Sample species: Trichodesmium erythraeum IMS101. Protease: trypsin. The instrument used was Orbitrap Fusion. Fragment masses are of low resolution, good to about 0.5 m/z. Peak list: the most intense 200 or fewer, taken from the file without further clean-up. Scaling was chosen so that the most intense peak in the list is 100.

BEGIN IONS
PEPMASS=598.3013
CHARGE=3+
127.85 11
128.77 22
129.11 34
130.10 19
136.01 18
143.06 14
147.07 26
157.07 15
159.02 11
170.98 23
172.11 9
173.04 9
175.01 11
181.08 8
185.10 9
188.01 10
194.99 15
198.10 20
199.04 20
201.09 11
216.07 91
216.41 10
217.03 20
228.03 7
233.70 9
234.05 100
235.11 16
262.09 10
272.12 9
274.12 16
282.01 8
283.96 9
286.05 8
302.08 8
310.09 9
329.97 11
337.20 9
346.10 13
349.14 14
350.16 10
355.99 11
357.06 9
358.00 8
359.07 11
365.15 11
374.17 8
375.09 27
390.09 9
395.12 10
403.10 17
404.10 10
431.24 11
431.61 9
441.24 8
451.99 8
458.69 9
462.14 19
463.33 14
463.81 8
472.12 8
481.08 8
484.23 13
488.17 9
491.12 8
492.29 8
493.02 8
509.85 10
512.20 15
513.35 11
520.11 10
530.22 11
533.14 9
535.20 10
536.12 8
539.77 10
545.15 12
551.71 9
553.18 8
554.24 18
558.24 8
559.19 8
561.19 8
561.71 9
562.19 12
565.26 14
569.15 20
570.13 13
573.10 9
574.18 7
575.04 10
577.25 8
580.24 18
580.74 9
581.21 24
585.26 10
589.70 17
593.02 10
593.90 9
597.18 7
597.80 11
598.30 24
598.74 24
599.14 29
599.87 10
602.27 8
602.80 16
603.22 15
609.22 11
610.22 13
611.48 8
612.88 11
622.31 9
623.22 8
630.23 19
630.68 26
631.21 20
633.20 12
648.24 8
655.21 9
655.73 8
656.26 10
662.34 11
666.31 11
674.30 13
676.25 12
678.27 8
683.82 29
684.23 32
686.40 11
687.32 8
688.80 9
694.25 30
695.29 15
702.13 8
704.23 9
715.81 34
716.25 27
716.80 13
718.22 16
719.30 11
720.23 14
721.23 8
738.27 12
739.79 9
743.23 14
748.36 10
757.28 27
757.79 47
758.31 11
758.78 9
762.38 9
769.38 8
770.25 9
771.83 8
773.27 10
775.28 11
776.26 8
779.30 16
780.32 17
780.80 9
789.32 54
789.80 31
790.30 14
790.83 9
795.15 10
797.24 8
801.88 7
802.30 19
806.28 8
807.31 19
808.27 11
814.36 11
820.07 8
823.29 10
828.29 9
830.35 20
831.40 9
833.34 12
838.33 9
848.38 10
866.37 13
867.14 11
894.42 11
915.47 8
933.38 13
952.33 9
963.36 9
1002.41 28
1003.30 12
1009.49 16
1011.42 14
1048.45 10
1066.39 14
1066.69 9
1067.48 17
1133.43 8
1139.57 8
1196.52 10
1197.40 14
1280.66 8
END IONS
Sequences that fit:
- TNFGIGHSIKEM(+15.99)LDSK, 0.99
Modified residues: oxidation on M12 | Calculated mass: 1791.8825 Da | Precursor error: -0.3 ppm | Intensity explained: 17% | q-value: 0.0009 | Source protein: Photosystem I P700 chlorophyll a apoprotein A2 (psaB, Q10VT8) | Protein positions: 293-308 | Taxon: Trichodesmium erythraeum | Residues the ladder does not order: T1-N2, G4-G6
Ion assignments: 147.07 -> y(1); 234.05 -> y(2); 349.14 -> y(3); 462.14 -> y(4); 609.22 -> y(5); 738.27 -> y(6); 866.37 -> y(7); 1066.39 -> y(9); 602.27 -> y(10)++; 715.81 -> y(13)++; 789.32 -> y(14)++; 216.07 -> b(2); 814.36 -> b(8); 666.31 -> b(12)++; 129.11 -> y(1)-H2O; 797.24 -> b(8)-NH3